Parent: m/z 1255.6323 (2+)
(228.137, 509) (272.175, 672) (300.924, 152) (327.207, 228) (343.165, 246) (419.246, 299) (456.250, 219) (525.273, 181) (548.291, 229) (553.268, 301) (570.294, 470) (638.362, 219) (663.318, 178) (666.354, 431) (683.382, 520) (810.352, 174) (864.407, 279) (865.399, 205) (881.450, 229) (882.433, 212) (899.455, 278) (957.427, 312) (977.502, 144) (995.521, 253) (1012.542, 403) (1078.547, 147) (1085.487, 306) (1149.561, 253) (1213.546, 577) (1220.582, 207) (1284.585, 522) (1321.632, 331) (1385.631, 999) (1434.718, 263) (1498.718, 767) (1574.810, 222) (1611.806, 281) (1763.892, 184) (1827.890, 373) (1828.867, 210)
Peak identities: 1385.631 y11, 1498.718 y12, 272.175 y2, 1213.546 y9, 1284.585 y10, 683.382 b6, 228.137 b2, 570.294 b5, 666.354 b6-NH3, 1012.542 b9, 1827.890 y15, 1321.632 y11-CH4SO, 957.427 y7, 1085.487 y8, 553.268 b5-NH3, 419.246 y3, 1611.806 y13, 899.455 b8, 1434.718 y12-CH4SO, 995.521 b9-NH3, 343.165 int. NVE, 881.450 b8-H2O, 548.291 y4, 327.207 b3, 456.250 b4, 882.433 b8-NH3, 1220.582 y10-CH4SO, 1763.892 y15-CH4SO, 663.318 y5, 810.352 y6
Candidate peptides:
  LNVENISEIITAQQFM(ox)DEFPR, high, 99%
Mods: oxidation on M16 | Precursor error: +13.6 ppm | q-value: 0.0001 | From protein: asparagine synthase (glutamine-hydrolyzing) (asnB, A0AAW9JPU1) | Protein's organism: Carnobacterium maltaromaticum

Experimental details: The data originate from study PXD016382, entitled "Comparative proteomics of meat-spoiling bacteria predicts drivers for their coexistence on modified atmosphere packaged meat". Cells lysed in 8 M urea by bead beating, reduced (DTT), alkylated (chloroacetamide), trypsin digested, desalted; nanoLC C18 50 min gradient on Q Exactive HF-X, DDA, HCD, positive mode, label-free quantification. Recorded for this sample: material: bacterial cells; medium: meat simulation medium; time: exponential growth phase. Digested with trypsin. How were the spectra acquired? On Q Exactive HF-X, using HCD.